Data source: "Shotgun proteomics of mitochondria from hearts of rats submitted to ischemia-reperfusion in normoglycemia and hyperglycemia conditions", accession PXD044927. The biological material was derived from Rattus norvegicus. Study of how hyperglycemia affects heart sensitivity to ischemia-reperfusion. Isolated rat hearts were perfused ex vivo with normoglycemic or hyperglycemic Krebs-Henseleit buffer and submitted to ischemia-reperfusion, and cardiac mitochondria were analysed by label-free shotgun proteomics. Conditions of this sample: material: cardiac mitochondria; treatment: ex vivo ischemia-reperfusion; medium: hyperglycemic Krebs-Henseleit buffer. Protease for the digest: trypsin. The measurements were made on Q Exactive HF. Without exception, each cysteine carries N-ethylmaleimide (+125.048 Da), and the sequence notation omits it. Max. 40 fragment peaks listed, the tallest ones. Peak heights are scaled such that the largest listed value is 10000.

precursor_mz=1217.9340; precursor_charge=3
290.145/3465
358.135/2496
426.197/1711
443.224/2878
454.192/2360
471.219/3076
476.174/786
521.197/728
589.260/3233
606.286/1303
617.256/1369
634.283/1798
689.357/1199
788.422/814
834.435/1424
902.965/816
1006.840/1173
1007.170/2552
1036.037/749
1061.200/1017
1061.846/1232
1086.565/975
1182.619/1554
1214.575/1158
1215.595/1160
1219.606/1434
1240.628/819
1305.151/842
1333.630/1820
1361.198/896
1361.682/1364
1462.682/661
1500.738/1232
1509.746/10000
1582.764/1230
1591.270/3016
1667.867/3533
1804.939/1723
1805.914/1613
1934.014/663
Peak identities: {"y2": 290.15, "b4": 358.14, "a5": 443.22, "b5-NH3": 454.19, "b5": 471.22, "a6": 606.29, "b6-NH3": 617.26, "b6": 634.28, "y6": 689.36, "y7": 788.42, "y15++": 834.44, "y16++": 902.97, "y20++": 1182.62, "y23++": 1361.20, "y26-H2O++": 1500.74, "y26++": 1509.75, "y27-NH3++": 1582.76, "y27++": 1591.27, "y15": 1667.87, "y16": 1804.94}
Match: GGENIYPAELEDFFHKHPQVQEAQVVGVKDDR (prob. 90%)
Formula: C162H243N45O52 | Explained intensity: 64% | Bonds covered: 10 of 31 | Neutral mass: 3650.780 Da